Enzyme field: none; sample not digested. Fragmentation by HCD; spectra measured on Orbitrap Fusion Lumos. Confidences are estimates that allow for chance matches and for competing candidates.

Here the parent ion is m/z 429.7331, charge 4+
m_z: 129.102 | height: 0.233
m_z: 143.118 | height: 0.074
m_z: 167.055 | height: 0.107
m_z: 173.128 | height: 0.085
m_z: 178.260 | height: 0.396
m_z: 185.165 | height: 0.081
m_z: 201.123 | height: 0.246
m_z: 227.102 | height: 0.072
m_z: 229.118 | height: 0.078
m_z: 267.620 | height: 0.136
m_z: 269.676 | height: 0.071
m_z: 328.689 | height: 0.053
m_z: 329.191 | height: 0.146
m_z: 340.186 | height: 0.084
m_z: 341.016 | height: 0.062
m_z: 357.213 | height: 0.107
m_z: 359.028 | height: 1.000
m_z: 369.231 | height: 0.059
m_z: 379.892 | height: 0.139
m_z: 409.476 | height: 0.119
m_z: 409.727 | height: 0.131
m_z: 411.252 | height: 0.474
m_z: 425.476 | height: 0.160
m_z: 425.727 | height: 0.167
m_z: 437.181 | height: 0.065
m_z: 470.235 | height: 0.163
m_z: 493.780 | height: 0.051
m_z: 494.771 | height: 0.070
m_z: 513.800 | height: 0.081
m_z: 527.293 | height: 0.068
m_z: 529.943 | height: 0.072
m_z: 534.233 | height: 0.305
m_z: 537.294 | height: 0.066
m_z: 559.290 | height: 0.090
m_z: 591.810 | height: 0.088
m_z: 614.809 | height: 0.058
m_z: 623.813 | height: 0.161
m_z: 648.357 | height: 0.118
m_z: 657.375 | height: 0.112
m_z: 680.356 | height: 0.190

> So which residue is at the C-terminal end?
Methionine [M].

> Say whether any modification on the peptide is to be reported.
Yes. On the peptide: oxidation on M14.

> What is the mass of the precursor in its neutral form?
A neutral mass of 1714.903 Da follows from (m/z − 1.00728) × 4.

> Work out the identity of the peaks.
437.181 → y3
534.233 → y4
267.620 → y4++
494.771 → y8++
559.290 → y9++
623.813 → y10++
680.356 → y11++
529.943 → y13+++
357.213 → b3
470.235 → y4-CH4SO
527.293 → y9-CH4SO++
591.810 → y10-CH4SO++
614.809 → y10-H2O++
648.357 → y11-CH4SO++
227.102 → b2-NH3
340.186 → b3-NH3
425.476 → precursor-NH3++++
425.727 → precursor-NH3++++ isotope

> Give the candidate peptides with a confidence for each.
- KDILEEKRAVPDRM(ox) | 0.99

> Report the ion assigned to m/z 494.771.
m/z 494.771 is due to y8++, that is, the last 8 residues (KRAVPDRM), charge 2+.

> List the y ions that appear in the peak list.
y3, y4, y8, y9, y10, y11 and y13.